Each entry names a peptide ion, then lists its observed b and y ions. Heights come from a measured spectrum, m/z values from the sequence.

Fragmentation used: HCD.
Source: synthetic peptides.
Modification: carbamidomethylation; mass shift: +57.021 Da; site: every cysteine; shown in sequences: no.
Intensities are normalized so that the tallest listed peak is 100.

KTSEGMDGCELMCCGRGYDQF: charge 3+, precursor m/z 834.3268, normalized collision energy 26
166.086 83 y1
294.145 21 y2
409.172 28 y3
446.225 8 b4
548.208 35 b10 2+
581.724 11 y9 2+
604.750 25 b11 2+
634.286 12 b6
749.313 32 b7
806.335 17 b8
842.379 32 y7
936.862 31 b16 2+
965.373 18 b17 2+
966.366 17 b9
1002.410 50 y8
1095.408 82 b10
1104.418 100 b19 2+
1162.440 64 y9
1168.447 60 b20 2+
1208.492 43 b11
1293.481 19 y10
1339.533 14 b12

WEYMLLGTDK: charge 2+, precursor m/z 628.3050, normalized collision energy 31
147.113 7 y1
262.140 10 y2
316.129 46 b2
363.187 9 y3
420.209 36 y4
479.193 10 b3
533.293 29 y5
646.377 43 y6
777.417 32 y7
940.481 100 y8
1069.523 34 y9

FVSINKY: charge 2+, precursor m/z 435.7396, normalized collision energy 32
182.081 43 y1
247.144 35 b2
310.176 81 y2
334.176 5 b3
424.219 65 y3
537.303 10 y4
624.335 100 y5
723.404 18 y6

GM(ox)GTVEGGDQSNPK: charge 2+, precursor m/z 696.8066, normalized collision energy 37
147.113 10 y1
205.064 71 b2
244.166 79 y2
262.086 23 b3
358.208 33 y3
363.133 14 b4
445.241 30 y4
462.202 3 b5
566.267 1 y11 2+
573.299 30 y5
591.244 1 b6
688.326 6 y6
745.348 21 y7
802.369 100 y8
931.412 80 y9
1030.480 32 y10
1131.528 6 y11
1188.549 24 y12

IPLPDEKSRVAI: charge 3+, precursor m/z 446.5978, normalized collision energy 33
132.102 4 y1
203.139 2 y2
211.144 24 b2
337.221 2 y6 2+
401.743 11 y7 2+
458.309 2 y4
459.256 8 y8 2+
507.783 100 y9 2+
536.308 1 b5
545.341 17 y5
564.325 14 y10 2+
612.851 7 y11 2+
673.436 10 y6
802.478 17 y7
917.505 16 y8
1014.558 49 y9

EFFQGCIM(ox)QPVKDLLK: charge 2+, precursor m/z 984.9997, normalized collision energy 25
147.113 38 y1
260.197 38 y2
277.118 38 b2
373.281 12 y3
488.308 12 y4
616.403 12 y5
709.381 50 y12 2+
773.410 38 y13 2+
798.863 25 b13 2+
812.524 75 y7
846.944 100 y14 2+
855.405 12 b14 2+
911.947 38 b15 2+
920.478 50 y15 2+
1087.618 25 y9
1157.475 12 b9
1200.702 12 y10
1417.754 75 y12
1596.719 25 b13
1709.803 38 b14
1822.887 12 b15

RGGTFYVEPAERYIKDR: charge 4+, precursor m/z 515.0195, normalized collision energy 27
175.119 5 y1
341.669 4 b6 2+
372.199 4 b4
383.212 17 y9 3+
391.203 3 b7 2+
513.604 2 y12 3+
519.267 26 b5
525.788 3 y8 2+
574.315 100 y9 2+
638.836 39 y10 2+
682.331 34 b6
688.370 25 y11 2+
769.902 4 y12 2+
781.399 12 b7
910.442 3 b8

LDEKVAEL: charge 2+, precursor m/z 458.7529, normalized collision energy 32
132.102 100 y1
229.118 60 b2
261.145 8 y2
328.684 1 b6 2+
332.182 4 y3
358.161 14 b3
393.206 3 b7 2+
431.250 6 y4
486.256 15 b4
559.345 27 y5
585.324 26 b5
656.361 25 b6
688.388 44 y6
785.404 29 b7
803.415 64 y7

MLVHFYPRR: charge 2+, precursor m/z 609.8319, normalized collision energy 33
175.119 100 y1
245.132 47 b2
344.200 6 b3
369.706 4 y5 2+
428.273 13 y3
438.235 64 y6 2+
481.259 15 b4
487.770 33 y7 2+
544.312 21 y8 2+
591.336 16 y4
628.328 12 b5
738.405 27 y5
791.391 10 b6
875.464 15 y6
1044.545 13 b8
1087.616 5 y8

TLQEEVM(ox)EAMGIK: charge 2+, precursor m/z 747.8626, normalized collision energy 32
147.113 71 y1
215.139 100 b2
260.197 20 y2
317.218 68 y3
343.198 34 b3
398.191 9 y7 2+
447.725 14 y8 2+
448.259 52 y4
472.240 15 b4
519.296 45 y5
601.283 11 b5
640.797 9 y11 2+
648.339 60 y6
697.339 5 y12 2+
700.351 5 b6
795.374 97 y7
894.442 69 y8
1023.485 74 y9
1152.527 97 y10
1280.586 49 y11

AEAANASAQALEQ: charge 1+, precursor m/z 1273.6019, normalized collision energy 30
147.076 21 y1
201.087 18 b2
272.124 48 b3
276.119 27 y2
343.161 30 b4
389.203 20 y3
457.204 40 b5
460.240 26 y4
528.241 81 b6
588.299 20 y5
615.273 43 b7
659.336 26 y6
686.310 47 b8
814.369 79 b9
885.406 100 b10
998.490 21 b11

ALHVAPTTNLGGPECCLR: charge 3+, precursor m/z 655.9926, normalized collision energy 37
175.119 13 y1
288.203 5 y2
295.176 1 b6 2+
322.187 39 b3
417.683 36 y6 2+
421.256 34 b4
446.194 6 y7 2+
448.234 10 y3
453.246 2 b9 2+
492.293 58 b5
608.264 37 y4
690.393 5 b7
737.307 27 y5
791.441 6 b8
834.360 40 y6
891.381 39 y7
905.484 24 b9
948.403 100 y8
1018.568 2 b10
1061.487 10 y9
1075.589 1 b11